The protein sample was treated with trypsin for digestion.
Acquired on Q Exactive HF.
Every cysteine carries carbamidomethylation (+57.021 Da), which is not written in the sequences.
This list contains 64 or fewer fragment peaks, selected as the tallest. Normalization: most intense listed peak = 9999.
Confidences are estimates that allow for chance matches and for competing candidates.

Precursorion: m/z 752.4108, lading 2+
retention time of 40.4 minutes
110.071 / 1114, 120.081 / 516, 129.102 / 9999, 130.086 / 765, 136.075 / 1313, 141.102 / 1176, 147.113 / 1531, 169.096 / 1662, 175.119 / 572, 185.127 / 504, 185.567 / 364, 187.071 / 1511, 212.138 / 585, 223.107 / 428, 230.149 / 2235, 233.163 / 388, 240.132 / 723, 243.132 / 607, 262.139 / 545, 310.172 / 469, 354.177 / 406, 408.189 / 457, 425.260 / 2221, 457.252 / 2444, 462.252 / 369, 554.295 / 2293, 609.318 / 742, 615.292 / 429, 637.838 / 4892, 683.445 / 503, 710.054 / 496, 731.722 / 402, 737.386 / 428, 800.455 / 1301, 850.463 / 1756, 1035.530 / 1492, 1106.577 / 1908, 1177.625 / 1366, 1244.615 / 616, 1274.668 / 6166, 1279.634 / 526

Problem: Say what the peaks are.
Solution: 147.113: y1, 262.139: y2, 462.252: y4, 609.318: y5, 737.386: y6, 850.463: y7, 1035.530: y9, 1106.577: y10, 1177.625: y11, 1274.668: y12, 637.838: y12^2, 230.149: b2, 129.102: y1-18, 130.086: y1-17, 212.138: b2-18, 310.172: b3-17, 141.102: int PA-28, 169.096: int PA, 185.127: int AL, 240.132: int PAA, 354.177: int PAAN, 120.081: immonium F

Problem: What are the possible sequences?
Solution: TKPAANALQFTVDK
How sure: 0.99

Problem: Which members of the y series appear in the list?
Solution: y1, y2, y4, y5, y6, y7, y9, y10, y11 and y12.